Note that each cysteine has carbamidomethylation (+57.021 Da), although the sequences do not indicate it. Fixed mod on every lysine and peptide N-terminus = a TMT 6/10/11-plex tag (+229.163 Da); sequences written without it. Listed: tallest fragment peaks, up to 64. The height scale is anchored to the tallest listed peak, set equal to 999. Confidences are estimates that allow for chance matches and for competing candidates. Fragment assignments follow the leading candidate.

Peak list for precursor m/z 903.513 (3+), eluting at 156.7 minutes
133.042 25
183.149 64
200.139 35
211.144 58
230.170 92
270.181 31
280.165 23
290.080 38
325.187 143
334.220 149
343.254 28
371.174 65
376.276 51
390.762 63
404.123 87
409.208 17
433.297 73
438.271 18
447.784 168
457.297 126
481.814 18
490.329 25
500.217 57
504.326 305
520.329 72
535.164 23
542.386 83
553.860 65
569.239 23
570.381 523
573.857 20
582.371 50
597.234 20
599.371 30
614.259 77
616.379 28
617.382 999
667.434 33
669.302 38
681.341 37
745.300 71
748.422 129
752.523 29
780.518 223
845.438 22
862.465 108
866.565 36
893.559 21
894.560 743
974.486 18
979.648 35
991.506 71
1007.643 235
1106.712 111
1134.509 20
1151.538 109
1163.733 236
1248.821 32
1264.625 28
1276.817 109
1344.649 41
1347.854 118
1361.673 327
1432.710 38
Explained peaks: y1 376.276; y2 433.297; y3 520.329; y4 617.382; y5 748.422; y6 862.465; y7 991.506; y8 1151.538; y9 1264.625; y10 1361.673; y10^2 681.341; y11 1432.710; b1 343.254; b2 457.297; b3 570.381; b4 667.434; b5 780.518; b6 894.560; b7 1007.643; b8 1106.712; b9 1163.733; b10 1276.817; b11 1347.854; y4-H2O 599.371; y6-NH3 845.438; y7-NH3 974.486; y8-NH3 1134.509; y10-NH3 1344.649; a3 542.386; a5 752.523; a6 866.565; a7 979.648; a10 1248.821; internal LP-CO 183.149; internal LP 211.144; internal IVG 270.181; internal CE 290.080; internal NLP 325.187; internal PLC 371.174; internal CEN 404.123; internal NLPI 438.271; internal PLCE 500.217; internal CENM 535.164; internal PLCEN 614.259; internal PLCENM 745.300; Imm-C(cam) 133.042; cleaved tag 230.170
Sequences that fit: {"LNLPINIVGLAPLCENMPSGK": "99%"}
Modified residues: only the fixed ones
Theoretical neutral mass: 2707.5171 Da
Matched intensity: 84%
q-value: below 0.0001
Protein: Cytosol aminopeptidase (LAP3, A0ABI7ZES9)
Measured neutral mass: 2707.517 Da

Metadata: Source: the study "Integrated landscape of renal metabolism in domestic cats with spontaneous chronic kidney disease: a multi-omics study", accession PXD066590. The sample originates from Felis catus. The study profiles metabolic reprogramming in the kidneys of domestic cats with spontaneous chronic kidney disease, comparing healthy controls, early-stage (IRIS 1/2) and late-stage (IRIS 3/4) CKD. Renal cortex and medulla proteomes were measured with TMT 6-plex multiplexing, with pooled reference channels in every set, alongside serum metabolomics and tissue RNA-seq. Conditions of this sample: material: kidney medulla. Peptides were generated by digestion with trypsin. Which instrument? Orbitrap Fusion Lumos.